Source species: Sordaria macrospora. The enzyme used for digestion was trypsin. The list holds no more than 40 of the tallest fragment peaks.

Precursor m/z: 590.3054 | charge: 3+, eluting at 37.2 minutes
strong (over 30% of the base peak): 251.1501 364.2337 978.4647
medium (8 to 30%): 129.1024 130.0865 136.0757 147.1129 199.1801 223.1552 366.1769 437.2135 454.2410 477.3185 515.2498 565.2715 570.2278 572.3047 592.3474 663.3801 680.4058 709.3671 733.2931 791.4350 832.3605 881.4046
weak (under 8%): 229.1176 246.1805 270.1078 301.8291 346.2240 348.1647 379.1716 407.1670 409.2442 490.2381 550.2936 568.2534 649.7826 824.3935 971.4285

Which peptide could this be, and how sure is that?
- LLHLDAQPGDHYYVK (confident)

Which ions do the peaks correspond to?
129.1024,y1-H2O
130.0865,y1-NH3
136.0757,immonium Y
147.1129,y1
199.1801,a2
223.1552,LH-CO internal
229.1176,LD internal
246.1805,y2
251.1501,LH internal
270.1078,PGD internal
346.2240,b3-H2O
364.2337,b3
366.1769,HLD internal
407.1670,PGDH internal
409.2442,y3
437.2135,HLDA internal
477.3185,b4
570.2278,PGDHY internal
572.3047,y4
592.3474,b5
663.3801,b6
709.3671,y5
733.2931,PGDHYY internal
791.4350,b7
824.3935,y6
881.4046,y7
978.4647,y8

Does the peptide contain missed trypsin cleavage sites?
No, none.

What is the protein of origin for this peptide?
PWWP domain-containing protein (SMACR_04341, A0A8S9A1I4), residues 170 to 184.

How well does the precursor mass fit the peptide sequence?
Since the calculated m/z is 590.3054, the error works out to 0.0 ppm.

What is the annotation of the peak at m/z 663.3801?
The ion observed at m/z 663.3801 is b6. It represents the first 6 residues (LLHLDA), charge 1+.